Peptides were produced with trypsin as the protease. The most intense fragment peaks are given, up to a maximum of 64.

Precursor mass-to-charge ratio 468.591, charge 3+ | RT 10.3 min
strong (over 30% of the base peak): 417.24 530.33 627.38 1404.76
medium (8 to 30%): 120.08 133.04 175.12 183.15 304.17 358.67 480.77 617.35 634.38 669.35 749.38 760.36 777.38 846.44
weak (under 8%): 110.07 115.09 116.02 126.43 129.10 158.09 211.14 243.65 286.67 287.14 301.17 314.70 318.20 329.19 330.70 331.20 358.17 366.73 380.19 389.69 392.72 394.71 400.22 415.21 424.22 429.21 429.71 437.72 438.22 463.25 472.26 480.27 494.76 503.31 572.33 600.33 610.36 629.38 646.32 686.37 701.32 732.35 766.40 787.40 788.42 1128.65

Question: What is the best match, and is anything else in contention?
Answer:
- FRKANC[+57.0215]PIIER (prob. 99%)

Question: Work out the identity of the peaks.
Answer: imm F at 120.08, imm C(cam) at 133.04, y1-17 at 158.09, y1 at 175.12, int. PI-28 at 183.15, int. PI at 211.14, b6-18^2 at 380.19, y3-17 at 400.22, y3 at 417.24, b7-17^2 at 429.21, b7^2 at 437.72, b4 at 503.31, y4 at 530.33, b5-17 at 600.33, y5-17 at 610.36, b5 at 617.35, y5 at 627.38, a6 at 749.38, b6-17 at 760.36, b6 at 777.38

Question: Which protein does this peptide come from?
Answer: Small ribosomal subunit protein uS7 domain-containing protein (SMACR_08178, A0A8S8ZMV6), residues 70 to 80.

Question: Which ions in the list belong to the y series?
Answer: y1, y3, y4 and y5.

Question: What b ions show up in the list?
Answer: b4, b5, b6 and b7.